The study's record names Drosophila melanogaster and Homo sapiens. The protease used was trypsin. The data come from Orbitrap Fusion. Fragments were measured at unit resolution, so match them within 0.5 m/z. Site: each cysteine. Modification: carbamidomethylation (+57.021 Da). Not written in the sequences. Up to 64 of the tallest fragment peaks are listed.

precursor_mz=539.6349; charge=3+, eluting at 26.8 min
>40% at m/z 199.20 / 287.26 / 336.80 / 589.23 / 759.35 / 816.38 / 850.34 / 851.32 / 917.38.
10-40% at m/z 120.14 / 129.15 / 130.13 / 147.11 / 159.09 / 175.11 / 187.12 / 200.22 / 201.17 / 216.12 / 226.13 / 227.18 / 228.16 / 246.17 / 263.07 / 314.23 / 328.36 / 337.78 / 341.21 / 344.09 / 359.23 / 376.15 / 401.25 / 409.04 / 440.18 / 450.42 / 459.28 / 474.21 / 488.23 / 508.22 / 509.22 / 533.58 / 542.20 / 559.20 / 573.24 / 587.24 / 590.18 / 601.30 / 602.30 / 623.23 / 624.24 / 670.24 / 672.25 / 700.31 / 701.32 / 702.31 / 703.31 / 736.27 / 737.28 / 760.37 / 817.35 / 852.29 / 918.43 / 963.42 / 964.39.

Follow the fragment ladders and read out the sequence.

For the precursor at m/z 539.6349 in charge state 3+, the neutral mass is 1615.883 Da.

y ladder, read from the C-terminal end, beginning with water plus a proton (19.018):
y1 147.11: +128.09 = K/Q
y2 246.17: +99.06 = V
y3 359.23: +113.06 = L/I
y4 474.21: +114.98 = D
y5 589.23: +115.02 = D
y6 702.31: +113.08 = L/I
y7 759.35: +57.04 = G
y8 816.38: +57.03 = G
y9 917.38: +101.00 = T
Gap between the last y ion and the whole peptide (MH+): 699.51 = a gap, not read here

With a proton (1.007) as the starting point, the b ladder from the N-terminus reads:
b2 226.13: +225.12 = tentatively K/Q + P, order unknown
b4 488.23: +262.10 = tentatively D + F, or D + M(+15.99), or M + M, or V + Y, order unknown
b5 601.30: +113.07 = L/I
b6 700.31: +99.01 = V

Together the steps give [225.12 Da][262.10 Da]LVTGGLDDLV(K/Q), with each open stretch written as its mass. Mass does not tell L from I, so L stands for either.

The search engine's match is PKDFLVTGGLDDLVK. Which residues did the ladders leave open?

The gap of 225.12 is PK, calculated 225.148.
The gap of 262.10 is DF, calculated 262.095.
The whole peptide comes to 1615.882 Da, against 1615.883 measured.

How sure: 99%
Peak annotations:
Imm-F 120.14
y1 147.11
b2 226.13
y2 246.17
b3 or y3-18 341.21
y3 359.23
b7^2+ 401.25
y9^2+ 459.28
y4 474.21
b4 488.23
prec-18^3+ 533.58
a5 573.24
y5 589.23
y5 M+1 590.18
b5 601.30
b5 M+1 602.30
b6 700.31
b6 M+1 701.32
y6 702.31
y6 M+1 703.31
y7 759.35
y8 816.38
y8 M+1 817.35
y9 917.38
y9 M+1 918.43